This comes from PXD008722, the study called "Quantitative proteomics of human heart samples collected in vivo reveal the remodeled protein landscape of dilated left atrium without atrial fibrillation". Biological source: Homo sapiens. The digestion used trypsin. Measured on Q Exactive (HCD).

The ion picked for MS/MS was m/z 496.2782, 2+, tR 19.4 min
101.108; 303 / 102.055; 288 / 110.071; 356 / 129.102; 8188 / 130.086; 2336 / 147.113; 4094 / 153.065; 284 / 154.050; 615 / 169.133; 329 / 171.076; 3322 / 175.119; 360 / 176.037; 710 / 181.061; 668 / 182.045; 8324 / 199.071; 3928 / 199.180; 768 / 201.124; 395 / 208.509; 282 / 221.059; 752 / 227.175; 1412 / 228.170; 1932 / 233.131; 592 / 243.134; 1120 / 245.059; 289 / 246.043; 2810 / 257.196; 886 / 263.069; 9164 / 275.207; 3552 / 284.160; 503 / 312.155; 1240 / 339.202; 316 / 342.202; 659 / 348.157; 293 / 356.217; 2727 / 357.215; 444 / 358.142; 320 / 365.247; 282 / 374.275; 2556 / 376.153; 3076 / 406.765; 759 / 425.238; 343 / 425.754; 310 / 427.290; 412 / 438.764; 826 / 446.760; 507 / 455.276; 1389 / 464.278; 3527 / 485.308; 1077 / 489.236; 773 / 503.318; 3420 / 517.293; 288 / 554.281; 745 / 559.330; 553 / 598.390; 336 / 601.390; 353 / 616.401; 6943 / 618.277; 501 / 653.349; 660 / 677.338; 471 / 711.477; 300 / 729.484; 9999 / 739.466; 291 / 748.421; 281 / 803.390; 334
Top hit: DM(+15.99)LLEVKK
How sure: 99%
Could also be: none
PTMs: oxidation on M2; Precursor mass error: -0.1 ppm; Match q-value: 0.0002
Peak identities: imm K at 101.108, imm E at 102.055, y1-H2O at 129.102, y1-NH3 at 130.086, y1 at 147.113, b2-CH4SO at 199.071, LL-CO internal at 199.180, LL internal at 227.175, VK internal at 228.170, LE internal at 243.134, b2-H2O at 245.059, y2-H2O at 257.196, b2 at 263.069, y2 at 275.207, b3-CH4SO at 312.155, EVK-H2O internal at 339.202, LEV internal at 342.202, a3 at 348.157, LLE internal at 356.217, EVK internal at 357.215, b3-H2O at 358.142, y6(2+) at 365.247, y3 at 374.275, b3 at 376.153, y7-CH4SO(2+) at 406.765, b4-CH4SO at 425.238, y7(2+) at 438.764, p-CH4SO(2+) at 464.278, y4-H2O at 485.308, b4 at 489.236, y4 at 503.318, b5-CH4SO at 554.281, y5-H2O at 598.390, y5 at 616.401, b5 at 618.277, b6-CH4SO at 653.349, y6-H2O at 711.477, y6 at 729.484